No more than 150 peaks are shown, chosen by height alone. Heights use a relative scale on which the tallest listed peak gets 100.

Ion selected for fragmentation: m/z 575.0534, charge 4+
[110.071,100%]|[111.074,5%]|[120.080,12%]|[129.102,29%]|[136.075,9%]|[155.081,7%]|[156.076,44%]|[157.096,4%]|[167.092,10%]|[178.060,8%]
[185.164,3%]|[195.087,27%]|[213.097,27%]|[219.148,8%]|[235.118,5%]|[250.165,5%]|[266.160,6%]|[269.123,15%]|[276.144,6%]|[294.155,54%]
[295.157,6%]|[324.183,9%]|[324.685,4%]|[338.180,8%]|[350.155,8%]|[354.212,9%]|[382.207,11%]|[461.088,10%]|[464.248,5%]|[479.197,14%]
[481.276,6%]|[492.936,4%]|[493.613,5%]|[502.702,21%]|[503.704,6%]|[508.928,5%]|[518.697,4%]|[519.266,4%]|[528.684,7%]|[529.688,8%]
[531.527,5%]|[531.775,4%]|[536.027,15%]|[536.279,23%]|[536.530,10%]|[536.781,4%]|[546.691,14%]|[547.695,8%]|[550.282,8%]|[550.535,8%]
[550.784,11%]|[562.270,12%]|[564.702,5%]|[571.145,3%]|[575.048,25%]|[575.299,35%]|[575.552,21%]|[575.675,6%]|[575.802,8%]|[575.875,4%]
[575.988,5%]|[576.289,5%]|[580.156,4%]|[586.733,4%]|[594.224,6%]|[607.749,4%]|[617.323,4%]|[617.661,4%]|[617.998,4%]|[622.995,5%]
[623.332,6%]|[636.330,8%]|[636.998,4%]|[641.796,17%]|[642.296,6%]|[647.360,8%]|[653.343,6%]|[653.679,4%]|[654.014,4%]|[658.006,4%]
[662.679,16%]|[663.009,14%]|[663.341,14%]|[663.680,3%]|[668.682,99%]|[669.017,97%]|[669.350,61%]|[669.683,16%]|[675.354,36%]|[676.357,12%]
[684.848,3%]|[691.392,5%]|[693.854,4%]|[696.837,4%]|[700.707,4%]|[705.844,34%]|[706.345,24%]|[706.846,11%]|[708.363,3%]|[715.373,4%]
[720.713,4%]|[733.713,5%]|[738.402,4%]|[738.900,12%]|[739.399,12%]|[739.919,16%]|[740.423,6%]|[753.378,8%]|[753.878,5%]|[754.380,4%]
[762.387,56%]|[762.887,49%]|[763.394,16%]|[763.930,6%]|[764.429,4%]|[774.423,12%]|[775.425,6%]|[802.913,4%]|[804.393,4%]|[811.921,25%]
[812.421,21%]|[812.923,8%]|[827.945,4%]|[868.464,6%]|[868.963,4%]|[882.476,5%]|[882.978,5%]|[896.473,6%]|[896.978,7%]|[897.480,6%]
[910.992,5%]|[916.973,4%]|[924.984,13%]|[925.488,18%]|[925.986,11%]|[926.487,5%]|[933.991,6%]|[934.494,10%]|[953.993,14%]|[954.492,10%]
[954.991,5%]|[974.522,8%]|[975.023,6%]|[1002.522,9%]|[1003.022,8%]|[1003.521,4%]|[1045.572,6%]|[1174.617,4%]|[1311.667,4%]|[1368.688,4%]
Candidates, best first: {"VGHPGNLVIKQRFSGIDEHGH": "99%"}
Modified residues: none
Chemical formula: C101H157N33O29
Precursor mass error: +0.9 ppm
Share of listed intensity explained: 74%
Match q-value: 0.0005
From protein: Nidogen-1 (NID1, P14543)
Order not fixed by the main ion series: Q11-I16
Annotated peaks:
Imm-H 110.07
Imm-H 13C 111.07
Imm-F 120.08
a2 129.10
int(PG) 155.08
y1 156.08
b2 157.10
y2-H2O 195.09
y2 213.10
int(HP) 235.12
a3 266.16
int(PGN) 269.12
b3-H2O 276.14
b3 294.16
b3 13C 295.16
b7^2 338.18
y3 350.16
int(PGNL) 382.21
y4 479.20
int(PGNLV) 481.28
int(QRFS) 519.27
y19^4 536.03
y19^4 13C 536.28
y19^4 13C2 536.53
y19^4 13C3 536.78
y20^4 550.28
y20^4 13C 550.54
y20^4 13C2 550.78
b6 562.27
prec^4 575.05
prec^4 13C 575.30
prec^4 13C2 575.55
prec^4 13C3 575.80
y5 594.22
y16^3 617.32
y16^3 13C 617.66
y16^3 13C2 618.00
y17^3 636.33
y11^2 641.80
y11^2 13C 642.30
a7 647.36
y18^3 668.68
y18^3 13C 669.02
y18^3 13C2 669.35
y18^3 13C3 669.68
b7 675.35
b7 13C 676.36
y12-H2O^2 696.84
y12^2 705.84
y12^2 13C 706.35
y12^2 13C2 706.85
y13-H2O^2 753.38
y13-H2O^2 13C 753.88
y13-H2O^2 13C2 754.38
y13^2 762.39
y13^2 13C 762.89
y13^2 13C2 763.39
b8 774.42
b8 13C 775.43
y14-H2O^2 802.91
y14^2 811.92
y14^2 13C 812.42
y14^2 13C2 812.92
y15^2 868.46
y15^2 13C 868.96
y16-NH3^2 916.97
y16^2 925.49
y16^2 13C 925.99
y16^2 13C2 926.49
y17^2 953.99
y17^2 13C 954.49
y17^2 13C2 954.99
b18^2 974.52
b18^2 13C 975.02
y18^2 1002.52
y18^2 13C 1003.02
y18^2 13C2 1003.52

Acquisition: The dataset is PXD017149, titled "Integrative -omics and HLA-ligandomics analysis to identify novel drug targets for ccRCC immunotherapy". Sample origin: Homo sapiens. Conditions of this sample: material: tumor tissue; clinical group: clear cell renal cell carcinoma; extract: HLA class II peptides (Tü39 and L243 immunoprecipitation). Enzyme: none (no digestion step). Run on LTQ Orbitrap, fragmented with HCD.